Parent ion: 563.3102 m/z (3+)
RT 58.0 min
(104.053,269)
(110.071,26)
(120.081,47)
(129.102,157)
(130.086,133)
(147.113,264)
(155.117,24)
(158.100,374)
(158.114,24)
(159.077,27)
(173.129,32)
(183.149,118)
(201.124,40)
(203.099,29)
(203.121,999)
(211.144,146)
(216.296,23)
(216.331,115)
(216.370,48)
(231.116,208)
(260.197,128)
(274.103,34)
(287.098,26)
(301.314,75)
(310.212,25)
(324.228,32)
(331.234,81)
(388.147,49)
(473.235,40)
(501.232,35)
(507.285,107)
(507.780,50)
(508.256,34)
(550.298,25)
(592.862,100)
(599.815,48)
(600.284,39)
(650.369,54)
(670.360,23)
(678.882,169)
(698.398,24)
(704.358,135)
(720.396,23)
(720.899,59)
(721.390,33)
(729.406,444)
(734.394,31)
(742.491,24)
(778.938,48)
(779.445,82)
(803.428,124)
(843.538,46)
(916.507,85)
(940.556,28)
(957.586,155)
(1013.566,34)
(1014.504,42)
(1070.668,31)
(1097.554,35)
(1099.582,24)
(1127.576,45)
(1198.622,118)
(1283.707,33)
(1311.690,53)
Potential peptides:
1. MVTGDNINTARAIAIK (0.99)
Modified residues: none
Error: +0.0 ppm
Backbone bonds with an ion: 12 of 15
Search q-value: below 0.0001
Observed mass: 1686.909 Da
Matched peaks: 104.053 [imm. M] | 129.102 [y1-H2O] | 130.086 [y1-NH3] | 147.113 [y1] | 159.077 [int TG] | 173.129 [int VT-CO] | 201.124 [int VT] | 203.121 [a2] | 231.116 [b2] | 260.197 [y2] | 274.103 [int TGD] | 287.098 [int GDN] | 331.234 [y3] | 388.147 [int TGDN] | 592.862 [y11(2+)] | 650.369 [y12(2+)] | 678.882 [y13(2+)] | 720.396 [y14-H2O(2+)] | 720.899 [y14-NH3(2+)] | 729.406 [y14(2+)] | 742.491 [y7] | 778.938 [y15(2+)] | 779.445 [y15(2+) 13C] | 843.538 [y8] | 940.556 [y9-NH3] | 957.586 [y9] | 1070.668 [y10]
Further peaks fit a co-eluting peptide: LPLVSVNQEK, charge 2, m/z 563.83; its peaks: 211.144 [b2] | 324.228 [b3] | 704.358 [y6] | 803.428 [y7] | 916.507 [y8] | 1013.566 [y9]

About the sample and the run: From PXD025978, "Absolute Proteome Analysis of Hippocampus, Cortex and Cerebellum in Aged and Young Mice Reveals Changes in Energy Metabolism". The sample is from Mus musculus. Brain regions lysed in SDS; MED FASP digestion with LysC then trypsin without cysteine alkylation; LC-MS/MS on Q Exactive HF; MaxQuant analysis with total protein approach quantification. The proteins underwent trypsin digestion. Spectra were recorded on Q Exactive HF using HCD fragmentation.